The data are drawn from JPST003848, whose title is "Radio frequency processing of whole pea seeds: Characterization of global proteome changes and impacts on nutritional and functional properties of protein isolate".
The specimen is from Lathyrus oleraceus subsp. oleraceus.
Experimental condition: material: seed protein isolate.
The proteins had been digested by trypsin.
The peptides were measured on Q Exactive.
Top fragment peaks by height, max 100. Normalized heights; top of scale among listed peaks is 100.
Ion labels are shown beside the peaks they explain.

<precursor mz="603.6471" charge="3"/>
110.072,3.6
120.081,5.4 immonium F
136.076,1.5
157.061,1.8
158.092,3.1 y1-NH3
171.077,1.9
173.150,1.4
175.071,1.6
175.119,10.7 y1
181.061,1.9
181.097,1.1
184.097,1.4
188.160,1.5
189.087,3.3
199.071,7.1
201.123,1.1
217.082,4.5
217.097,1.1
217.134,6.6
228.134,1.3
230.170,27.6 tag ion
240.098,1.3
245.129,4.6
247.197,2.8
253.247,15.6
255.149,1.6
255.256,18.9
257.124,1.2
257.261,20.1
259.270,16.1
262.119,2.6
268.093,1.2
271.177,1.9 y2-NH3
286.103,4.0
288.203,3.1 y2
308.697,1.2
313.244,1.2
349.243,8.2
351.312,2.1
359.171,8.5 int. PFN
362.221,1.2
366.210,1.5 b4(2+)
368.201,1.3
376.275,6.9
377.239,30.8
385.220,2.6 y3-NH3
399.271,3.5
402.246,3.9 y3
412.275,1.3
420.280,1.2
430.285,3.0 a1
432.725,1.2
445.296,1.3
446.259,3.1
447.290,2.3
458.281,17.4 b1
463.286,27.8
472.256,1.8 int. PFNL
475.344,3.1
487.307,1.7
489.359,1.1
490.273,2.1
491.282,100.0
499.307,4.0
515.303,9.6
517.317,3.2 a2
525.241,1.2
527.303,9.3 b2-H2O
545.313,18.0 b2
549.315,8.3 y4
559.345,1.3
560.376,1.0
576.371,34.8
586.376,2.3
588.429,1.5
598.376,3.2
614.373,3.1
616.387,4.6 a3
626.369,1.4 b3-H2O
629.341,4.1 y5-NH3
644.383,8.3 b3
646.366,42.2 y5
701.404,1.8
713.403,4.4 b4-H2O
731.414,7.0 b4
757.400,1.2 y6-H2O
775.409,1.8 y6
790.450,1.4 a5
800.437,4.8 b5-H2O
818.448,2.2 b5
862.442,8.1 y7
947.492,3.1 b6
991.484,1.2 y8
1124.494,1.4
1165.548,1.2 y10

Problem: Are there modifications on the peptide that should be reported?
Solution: Yes, it carries a TMT 6/10/11-plex tag on the N-terminus and succinylation on K1.

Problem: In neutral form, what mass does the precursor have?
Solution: Take the m/z, subtract 1.00728, multiply what remains by 3, and you get 1807.919 Da.

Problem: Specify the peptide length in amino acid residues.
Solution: A total of 13 residues.

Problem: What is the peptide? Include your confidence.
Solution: (tmt)-K(succ)SVSSESEPFNLR
P(correct): 90%
Runners-up: none

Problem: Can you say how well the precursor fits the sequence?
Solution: The error is +2.2 ppm, given a calculated m/z of 603.6458.

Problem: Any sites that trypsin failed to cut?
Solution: There are none.